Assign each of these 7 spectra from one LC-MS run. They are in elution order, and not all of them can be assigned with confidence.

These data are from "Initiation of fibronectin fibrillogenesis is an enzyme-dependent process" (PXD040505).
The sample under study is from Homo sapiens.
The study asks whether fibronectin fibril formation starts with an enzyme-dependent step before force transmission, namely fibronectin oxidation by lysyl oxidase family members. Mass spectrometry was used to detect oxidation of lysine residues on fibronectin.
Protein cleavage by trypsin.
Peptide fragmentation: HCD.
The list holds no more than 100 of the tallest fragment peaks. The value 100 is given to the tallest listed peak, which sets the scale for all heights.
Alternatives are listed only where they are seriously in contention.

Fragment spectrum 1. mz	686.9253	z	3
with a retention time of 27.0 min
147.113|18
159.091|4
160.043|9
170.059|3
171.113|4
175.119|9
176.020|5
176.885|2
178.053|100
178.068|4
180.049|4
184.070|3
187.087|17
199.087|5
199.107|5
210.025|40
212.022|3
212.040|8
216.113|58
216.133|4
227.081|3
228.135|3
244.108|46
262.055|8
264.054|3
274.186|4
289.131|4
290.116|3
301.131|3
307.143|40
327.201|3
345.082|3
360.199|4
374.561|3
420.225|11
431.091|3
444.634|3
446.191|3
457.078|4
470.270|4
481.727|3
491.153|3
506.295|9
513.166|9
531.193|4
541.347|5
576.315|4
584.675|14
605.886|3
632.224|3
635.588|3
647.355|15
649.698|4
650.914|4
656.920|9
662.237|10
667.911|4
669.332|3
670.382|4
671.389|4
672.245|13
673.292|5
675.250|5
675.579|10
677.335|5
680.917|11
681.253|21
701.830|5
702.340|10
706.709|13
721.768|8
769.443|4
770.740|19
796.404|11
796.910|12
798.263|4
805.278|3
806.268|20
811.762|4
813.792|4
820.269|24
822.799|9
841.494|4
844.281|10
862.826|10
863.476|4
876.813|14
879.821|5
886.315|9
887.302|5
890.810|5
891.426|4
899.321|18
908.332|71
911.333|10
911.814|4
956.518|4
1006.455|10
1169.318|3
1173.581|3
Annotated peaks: 147.113 (y1+), 307.143 (y2+), 420.225 (y3+), 576.315 (y5+), 647.355 (y6+), 891.426 (y8+), 1006.455 (y9+), 822.799 (y14++), 879.821 (y15++), 908.332 (y16++), 244.108 (b2+), 301.131 (b3+), 584.675 (b10++), 706.709 (b12++), 770.740 (b14++), 820.269 (b15++), 876.813 (b16++), 289.131 (y2-H2O+), 290.116 (y2-NH3+), 813.792 (y14-H2O++), 899.321 (y16-H2O++), 811.762 (b15-NH3++), 216.113 (a2+), 680.917 (prec-H2O+++), 681.253 (prec-NH3+++), 228.135 (internal-AGV), 159.091 (imm(W))
Putative peptide: GWGNSDC[+57.0215]THDEDAGVIC[+57.0215]K with a calcium ion in place of two protons (+37.947 Da); the site is not settled
Posterior probability: 0.90
Close rivals: n/a
Protein's organism: Homo sapiens

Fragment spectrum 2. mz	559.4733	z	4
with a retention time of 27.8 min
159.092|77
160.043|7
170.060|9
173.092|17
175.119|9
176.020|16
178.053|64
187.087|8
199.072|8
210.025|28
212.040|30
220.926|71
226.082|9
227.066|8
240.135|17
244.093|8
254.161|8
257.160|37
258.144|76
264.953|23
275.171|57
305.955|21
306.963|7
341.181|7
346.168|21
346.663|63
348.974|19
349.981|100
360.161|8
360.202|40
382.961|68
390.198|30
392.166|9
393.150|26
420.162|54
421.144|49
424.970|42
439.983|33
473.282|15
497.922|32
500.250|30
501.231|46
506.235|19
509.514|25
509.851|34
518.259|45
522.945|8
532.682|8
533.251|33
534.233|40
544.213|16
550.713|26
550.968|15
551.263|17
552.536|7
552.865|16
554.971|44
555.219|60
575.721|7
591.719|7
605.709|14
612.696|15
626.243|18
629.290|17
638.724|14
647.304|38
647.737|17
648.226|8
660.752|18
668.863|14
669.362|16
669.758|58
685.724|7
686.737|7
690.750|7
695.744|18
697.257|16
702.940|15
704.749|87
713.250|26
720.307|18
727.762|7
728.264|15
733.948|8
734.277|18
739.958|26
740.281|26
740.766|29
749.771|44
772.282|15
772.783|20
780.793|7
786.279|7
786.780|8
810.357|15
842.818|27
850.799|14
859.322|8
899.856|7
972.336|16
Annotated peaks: no assignments
Putative peptide: no reliable match

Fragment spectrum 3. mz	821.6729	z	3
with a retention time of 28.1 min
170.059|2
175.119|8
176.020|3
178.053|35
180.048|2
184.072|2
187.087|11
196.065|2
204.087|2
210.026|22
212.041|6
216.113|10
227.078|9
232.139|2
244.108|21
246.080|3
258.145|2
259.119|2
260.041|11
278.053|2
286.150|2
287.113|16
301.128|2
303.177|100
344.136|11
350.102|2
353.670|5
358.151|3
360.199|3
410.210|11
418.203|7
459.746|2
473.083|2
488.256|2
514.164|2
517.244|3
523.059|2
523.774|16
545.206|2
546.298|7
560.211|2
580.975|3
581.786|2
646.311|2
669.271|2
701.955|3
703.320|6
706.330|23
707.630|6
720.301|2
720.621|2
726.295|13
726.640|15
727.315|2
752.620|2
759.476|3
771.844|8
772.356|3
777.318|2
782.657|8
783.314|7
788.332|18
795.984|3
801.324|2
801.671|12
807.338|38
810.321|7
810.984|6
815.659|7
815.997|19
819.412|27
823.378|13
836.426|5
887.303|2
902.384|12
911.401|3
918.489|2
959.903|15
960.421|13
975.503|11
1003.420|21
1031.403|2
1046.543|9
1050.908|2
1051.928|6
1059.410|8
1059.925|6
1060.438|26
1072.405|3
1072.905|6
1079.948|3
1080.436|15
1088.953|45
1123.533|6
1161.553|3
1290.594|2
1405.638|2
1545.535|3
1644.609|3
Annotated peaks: 175.119 (y1+), 303.177 (y2+), 418.203 (y3+), 546.298 (y4+), 706.330 (y5+), 353.670 (y5++), 819.412 (y6+), 410.210 (y6++), 918.489 (y7+), 459.746 (y7++), 975.503 (y8+), 488.256 (y8++), 1046.543 (y9+), 523.774 (y9++), 1161.553 (y10+), 1290.594 (y11+), 1405.638 (y12+), 703.320 (y12++), 771.844 (y13++), 902.384 (y15++), 959.903 (y16++), 1003.420 (y17++), 1060.438 (y18++), 1088.953 (y19++), 788.332 (y20+++), 287.113 (b2+), 344.136 (b3+), 545.206 (b5+), 1545.535 (b14+), 1644.609 (b15+), 286.150 (y2-NH3+), 1051.928 (y18-NH3++), 1079.948 (y19-H2O++), 1080.436 (y19-NH3++), 1072.405 (b19-NH3++), 259.119 (a2+), 815.659 (prec-H2O+++), 815.997 (prec-NH3+++), 216.113 (internal-WG-CO), 244.108 (internal-WG), 358.151 (internal-WGN), 517.244 (internal-IC[+57.0215]KD), 1072.905 (b19-NH3++ 13C)
Putative peptide: [+43.0058]-GWGNSDC[+57.0215]THDEDAGVIC[+57.0215]KDQR
Posterior probability: 0.80
Close rivals: something else, probability 0.20

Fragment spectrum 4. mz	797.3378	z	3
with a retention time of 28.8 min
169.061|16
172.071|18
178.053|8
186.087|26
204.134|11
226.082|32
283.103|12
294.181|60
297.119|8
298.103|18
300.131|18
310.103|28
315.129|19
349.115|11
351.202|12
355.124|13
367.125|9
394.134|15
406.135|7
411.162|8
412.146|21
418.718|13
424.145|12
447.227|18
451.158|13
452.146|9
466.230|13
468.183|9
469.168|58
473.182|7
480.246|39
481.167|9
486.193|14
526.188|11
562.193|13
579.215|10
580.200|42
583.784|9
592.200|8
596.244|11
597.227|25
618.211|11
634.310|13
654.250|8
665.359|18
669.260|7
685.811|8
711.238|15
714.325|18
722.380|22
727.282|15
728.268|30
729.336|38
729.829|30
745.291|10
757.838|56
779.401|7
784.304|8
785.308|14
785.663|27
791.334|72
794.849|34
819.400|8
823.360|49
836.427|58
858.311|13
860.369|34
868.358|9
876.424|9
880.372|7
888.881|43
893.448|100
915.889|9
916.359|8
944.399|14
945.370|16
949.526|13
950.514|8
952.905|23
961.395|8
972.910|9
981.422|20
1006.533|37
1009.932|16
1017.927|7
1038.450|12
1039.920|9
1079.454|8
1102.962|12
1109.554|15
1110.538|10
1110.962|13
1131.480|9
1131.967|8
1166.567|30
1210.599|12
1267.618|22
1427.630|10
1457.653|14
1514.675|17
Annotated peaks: 294.181 (y2+), 480.246 (y4+), 665.359 (y5+), 722.380 (y6+), 836.427 (y7+), 418.718 (y7++), 893.448 (y8+), 447.227 (y8++), 1006.533 (y9+), 1166.567 (y10+), 583.784 (y10++), 1267.618 (y11+), 634.310 (y11++), 1427.630 (y12+), 714.325 (y12++), 1514.675 (y13+), 757.838 (y13++), 823.360 (y14++), 888.881 (y15++), 952.905 (y16++), 981.422 (y17++), 1038.450 (y18++), 1102.962 (y19++), 1131.480 (y20++), 186.087 (b2+), 315.129 (b3+), 486.193 (b5+), 745.291 (b7+), 819.400 (y7-NH3+), 876.424 (y8-NH3+), 880.372 (y15-NH3++), 944.399 (y16-NH3++), 972.910 (y17-NH3++), 169.061 (b2-NH3+), 297.119 (b3-H2O+), 298.103 (b3-NH3+), 411.162 (b4-H2O+), 412.146 (b4-NH3+), 468.183 (b5-H2O+), 469.168 (b5-NH3+), 596.244 (b6-H2O+), 597.227 (b6-NH3+), 727.282 (b7-H2O+), 728.268 (b7-NH3+), 1039.920 (b19-H2O++), 791.334 (prec-H2O+++), 172.071 (internal-NG), 300.131 (internal-NGQ), 349.115 (internal-SC[+57.0215]T)
Putative peptide: QGENGQMMSC[+57.0215]TC[+57.0215]LGNGK[+57.0215]GEFK
Posterior probability: 0.70
Close rivals: something else, probability 0.30

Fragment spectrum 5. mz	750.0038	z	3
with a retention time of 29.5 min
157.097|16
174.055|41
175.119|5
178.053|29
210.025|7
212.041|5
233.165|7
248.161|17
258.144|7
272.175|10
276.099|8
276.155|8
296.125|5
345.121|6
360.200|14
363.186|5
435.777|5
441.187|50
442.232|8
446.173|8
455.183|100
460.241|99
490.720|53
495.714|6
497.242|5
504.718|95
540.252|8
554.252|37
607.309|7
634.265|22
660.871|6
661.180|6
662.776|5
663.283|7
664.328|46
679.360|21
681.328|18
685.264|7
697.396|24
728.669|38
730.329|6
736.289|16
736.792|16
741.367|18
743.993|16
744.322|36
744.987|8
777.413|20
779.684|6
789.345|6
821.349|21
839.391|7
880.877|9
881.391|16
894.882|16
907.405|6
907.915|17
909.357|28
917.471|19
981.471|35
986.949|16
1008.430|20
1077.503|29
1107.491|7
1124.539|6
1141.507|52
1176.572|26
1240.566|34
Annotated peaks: 276.155 (y2+), 363.186 (y3+), 460.241 (y4+), 607.309 (y5+), 664.328 (y6+), 777.413 (y7+), 981.471 (y9+), 1141.507 (y10+), 1240.566 (y11+), 839.391 (y15++), 907.915 (y16++), 986.949 (y18++), 276.099 (b2+), 685.264 (b6+), 909.357 (b8+), 455.183 (b8++), 1008.430 (b9+), 504.718 (b9++), 1107.491 (b10+), 554.252 (b10++), 634.265 (b11++), 662.776 (b12++), 736.289 (b13++), 821.349 (b15++), 894.882 (b16++), 258.144 (y2-H2O+), 442.232 (y4-H2O+), 917.471 (y9-CH4SO+), 1077.503 (y10-CH4SO+), 1176.572 (y11-CH4SO+), 730.329 (y13-NH3++), 345.121 (b3-H2O+), 446.173 (b8-H2O++), 495.714 (b9-H2O++), 728.669 (prec-CH4SO+++), 743.993 (prec-H2O+++), 744.322 (prec-NH3+++), 663.283 (b12++ 13C), 736.792 (b13++ 13C)
Putative peptide: GW[+31.9898]SAHNSHVVC[+57.0215]GM[+15.9949]LGFPSEK
Posterior probability: 0.90
Close rivals: n/a
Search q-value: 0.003 | Protein's organism: Homo sapiens | Order taken from the database: G1-W2, S3-A4, S7-H8, E19-K20

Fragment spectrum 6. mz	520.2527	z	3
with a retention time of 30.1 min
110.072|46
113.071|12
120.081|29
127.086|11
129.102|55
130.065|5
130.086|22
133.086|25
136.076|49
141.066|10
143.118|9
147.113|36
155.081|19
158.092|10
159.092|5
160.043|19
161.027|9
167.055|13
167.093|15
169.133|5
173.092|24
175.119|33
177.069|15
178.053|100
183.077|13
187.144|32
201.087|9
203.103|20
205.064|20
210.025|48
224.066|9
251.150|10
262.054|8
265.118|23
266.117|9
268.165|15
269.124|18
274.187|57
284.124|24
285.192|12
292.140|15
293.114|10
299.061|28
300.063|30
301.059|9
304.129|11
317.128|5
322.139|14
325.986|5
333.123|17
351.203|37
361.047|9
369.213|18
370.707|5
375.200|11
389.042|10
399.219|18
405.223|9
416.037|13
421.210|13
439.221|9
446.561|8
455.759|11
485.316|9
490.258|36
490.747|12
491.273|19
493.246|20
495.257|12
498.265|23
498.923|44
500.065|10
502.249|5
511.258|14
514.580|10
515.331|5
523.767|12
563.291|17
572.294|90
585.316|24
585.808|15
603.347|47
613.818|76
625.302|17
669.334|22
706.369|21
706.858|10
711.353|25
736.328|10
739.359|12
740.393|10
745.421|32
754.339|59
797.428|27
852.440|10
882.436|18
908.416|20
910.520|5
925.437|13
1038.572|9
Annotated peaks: 175.119 (y1+), 274.187 (y2+), 490.258 (y4+), 603.347 (y5+), 797.428 (y6+), 399.219 (y6++), 910.520 (y7+), 455.759 (y7++), 491.273 (y8++), 1038.572 (y9+), 585.316 (y10++), 613.818 (y11++), 205.064 (b2+), 333.123 (b3+), 158.092 (y1-NH3+), 669.334 (y12-NH3++), 141.066 (b2-CH4SO+), 269.124 (b3-CH4SO+), 177.069 (a2+), 498.923 (prec-CH4SO+++), 514.580 (prec-NH3+++), 317.128 (internal-QGM), 110.072 (imm(H))
Putative peptide: M[+15.9949]GQGMGAIH[+57.0215]LSEVR
Posterior probability: 0.75
Close rivals: something else, probability 0.25

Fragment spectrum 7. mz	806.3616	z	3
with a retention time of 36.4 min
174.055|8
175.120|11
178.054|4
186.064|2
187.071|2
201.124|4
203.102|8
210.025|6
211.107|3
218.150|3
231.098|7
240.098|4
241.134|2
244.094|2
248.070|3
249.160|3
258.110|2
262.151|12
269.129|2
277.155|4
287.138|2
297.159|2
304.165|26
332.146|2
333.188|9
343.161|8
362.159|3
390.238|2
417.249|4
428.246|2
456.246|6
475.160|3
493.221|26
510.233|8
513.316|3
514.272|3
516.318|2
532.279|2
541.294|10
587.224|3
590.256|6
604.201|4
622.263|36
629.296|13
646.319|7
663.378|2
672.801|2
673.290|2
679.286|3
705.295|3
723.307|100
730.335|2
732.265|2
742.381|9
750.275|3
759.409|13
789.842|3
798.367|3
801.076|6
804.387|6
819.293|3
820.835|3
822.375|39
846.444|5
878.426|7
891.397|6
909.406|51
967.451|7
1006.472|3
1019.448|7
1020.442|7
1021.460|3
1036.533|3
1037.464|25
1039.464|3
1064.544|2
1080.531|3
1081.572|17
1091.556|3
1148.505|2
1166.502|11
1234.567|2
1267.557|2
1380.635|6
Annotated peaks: 175.120 (y1+), 262.151 (y2+), 333.188 (y3+), 493.221 (y4+), 622.263 (y5+), 723.307 (y6+), 362.159 (y6++), 822.375 (y7+), 909.406 (y8+), 1037.464 (y9+), 1166.502 (y10+), 1267.557 (y11+), 304.165 (b2+), 417.249 (b3+), 532.279 (b4+), 646.319 (b5+), 759.409 (b6+), 846.444 (b7+), 1006.472 (b8+), 1380.635 (b12+), 705.295 (y6-H2O+), 891.397 (y8-H2O+), 1019.448 (y9-H2O+), 1020.442 (y9-NH3+), 510.233 (y9-H2O++), 1148.505 (y10-H2O+), 820.835 (y15-H2O++), 514.272 (b4-H2O+), 629.296 (b5-NH3+), 742.381 (b6-NH3+), 201.124 (internal-LS), 203.102 (internal-TE-CO), 231.098 (internal-TE), 240.098 (internal-EQ-H2O), 248.070 (internal-SC[+57.0215]), 258.110 (internal-EQ), 343.161 (internal-LDN), 456.246 (internal-LDNL)
Putative peptide: IW[+3.9949]LDNLSC[+57.0215]SGTEQSVTEC[+57.0215]ASR
Posterior probability: 0.90
Close rivals: n/a
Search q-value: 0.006 | Protein's organism: Homo sapiens | Order taken from the database: I1-W2, S9-G10